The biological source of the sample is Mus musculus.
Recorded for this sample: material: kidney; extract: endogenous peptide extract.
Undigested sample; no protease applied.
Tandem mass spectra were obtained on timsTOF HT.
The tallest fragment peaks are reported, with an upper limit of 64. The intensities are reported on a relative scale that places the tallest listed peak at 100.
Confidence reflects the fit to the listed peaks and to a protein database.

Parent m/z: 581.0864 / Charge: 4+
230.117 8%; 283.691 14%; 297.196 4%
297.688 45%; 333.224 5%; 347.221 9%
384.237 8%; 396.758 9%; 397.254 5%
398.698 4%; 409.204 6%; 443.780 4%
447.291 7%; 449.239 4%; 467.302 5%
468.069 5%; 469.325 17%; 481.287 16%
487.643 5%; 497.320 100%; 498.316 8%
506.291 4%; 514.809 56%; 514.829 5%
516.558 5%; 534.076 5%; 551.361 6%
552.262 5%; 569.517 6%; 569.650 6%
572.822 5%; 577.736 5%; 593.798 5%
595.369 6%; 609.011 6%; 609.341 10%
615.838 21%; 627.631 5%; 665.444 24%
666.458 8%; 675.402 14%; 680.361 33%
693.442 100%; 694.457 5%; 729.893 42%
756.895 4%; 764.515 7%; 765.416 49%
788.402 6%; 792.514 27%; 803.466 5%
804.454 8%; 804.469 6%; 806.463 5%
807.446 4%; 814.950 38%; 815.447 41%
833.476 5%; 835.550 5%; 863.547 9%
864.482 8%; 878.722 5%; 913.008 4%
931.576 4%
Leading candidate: ARVGIPVVAVESDPKQLDTAKK
How sure: 99%
Mods: none
Formula: C102H177N29O32
Precursor error: +2.2 ppm
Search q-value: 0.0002
Protein: Peroxisomal bifunctional enzyme (Ehhadh, Q9DBM2)
Residues: 315-336
Observed mass: 2320.316 Da
Residues the ladder does not order: A1-G4, S12-D13, P14-K15, L17-D18, T19-K22
Peak assignments:
- 447.291: y4
- 675.402: y6
- 803.466: y7
- 514.809: y9(2+)
- 615.838: y11(2+)
- 680.361: y12(2+)
- 729.893: y13(2+)
- 765.416: y14(2+)
- 814.950: y15(2+)
- 864.482: y16(2+)
- 913.008: y17(2+)
- 609.011: y17(3+)
- 384.237: b4
- 497.320: b5
- 297.688: b6(2+)
- 693.442: b7
- 347.221: b7(2+)
- 792.514: b8
- 396.758: b8(2+)
- 863.547: b9
- 506.291: y9-NH3(2+)
- 756.895: y14-NH3(2+)
- 815.447: b16-NH3(2+)
- 469.325: a5
- 665.444: a7
- 764.515: a8
- 835.550: a9
- 467.302: internal PKQL
- 609.341: y17(3+) iso1